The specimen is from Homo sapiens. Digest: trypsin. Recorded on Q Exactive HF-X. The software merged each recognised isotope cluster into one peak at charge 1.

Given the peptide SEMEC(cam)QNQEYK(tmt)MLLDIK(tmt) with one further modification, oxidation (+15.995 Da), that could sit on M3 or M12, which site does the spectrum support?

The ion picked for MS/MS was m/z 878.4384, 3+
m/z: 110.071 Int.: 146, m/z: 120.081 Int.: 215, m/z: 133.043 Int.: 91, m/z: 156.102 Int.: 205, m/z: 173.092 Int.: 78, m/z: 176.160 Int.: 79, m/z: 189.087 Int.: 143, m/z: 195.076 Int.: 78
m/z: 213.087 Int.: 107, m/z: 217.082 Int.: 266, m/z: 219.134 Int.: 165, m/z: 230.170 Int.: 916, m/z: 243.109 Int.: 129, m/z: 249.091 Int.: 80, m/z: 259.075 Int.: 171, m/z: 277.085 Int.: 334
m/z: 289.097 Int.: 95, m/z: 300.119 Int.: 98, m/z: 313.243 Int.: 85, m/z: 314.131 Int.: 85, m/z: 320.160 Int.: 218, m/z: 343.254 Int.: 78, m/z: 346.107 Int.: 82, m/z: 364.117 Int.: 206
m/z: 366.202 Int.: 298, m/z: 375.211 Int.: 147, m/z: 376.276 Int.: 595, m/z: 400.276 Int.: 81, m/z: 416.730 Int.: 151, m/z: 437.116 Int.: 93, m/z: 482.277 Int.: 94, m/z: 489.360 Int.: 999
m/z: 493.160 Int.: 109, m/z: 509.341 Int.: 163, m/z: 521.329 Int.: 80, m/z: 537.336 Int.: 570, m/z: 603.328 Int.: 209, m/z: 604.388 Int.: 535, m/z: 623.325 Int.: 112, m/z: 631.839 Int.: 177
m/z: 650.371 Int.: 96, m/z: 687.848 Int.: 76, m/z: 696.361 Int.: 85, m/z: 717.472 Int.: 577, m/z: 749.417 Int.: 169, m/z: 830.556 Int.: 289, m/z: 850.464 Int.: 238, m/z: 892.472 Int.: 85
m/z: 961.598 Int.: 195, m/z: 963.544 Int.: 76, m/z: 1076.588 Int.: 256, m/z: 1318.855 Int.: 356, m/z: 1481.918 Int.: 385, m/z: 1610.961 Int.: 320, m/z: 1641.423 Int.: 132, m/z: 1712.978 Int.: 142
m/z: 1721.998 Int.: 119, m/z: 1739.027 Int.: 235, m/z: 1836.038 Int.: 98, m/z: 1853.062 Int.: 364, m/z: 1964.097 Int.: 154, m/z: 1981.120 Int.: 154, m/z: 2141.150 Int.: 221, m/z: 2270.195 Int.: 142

The site is M3, and the peptide is written SEM(ox)EC(cam)QNQEYK(tmt)MLLDIK(tmt). Fits M3, not M12: y7 at 1318.855, y8 at 1481.918 and y11 at 1853.062.

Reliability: near certain, 99%
Explained peaks:
376.276 y1
489.360 y2
604.388 y3
717.472 y4
830.556 y5
961.598 y6
1318.855 y7
1481.918 y8
1610.961 y9
1739.027 y10
1853.062 y11
1981.120 y12
2141.150 y13
2270.195 y14
217.082 b2
364.117 b3
493.160 b4
1721.998 y10-NH3
1836.038 y11-NH3
1964.097 y12-NH3
300.119 b3-CH4SO
346.107 b3-H2O
189.087 a2
243.109 QN internal
249.091 EM(ox)-CO internal
259.075 EM(ox)-H2O internal
277.085 EM(ox) internal
289.097 C(cam)Q internal
437.116 M(ox)EC(cam) internal
521.329 YK(tmt) internal
650.371 EYK(tmt) internal
133.043 imm(C(cam))
230.170 whole tag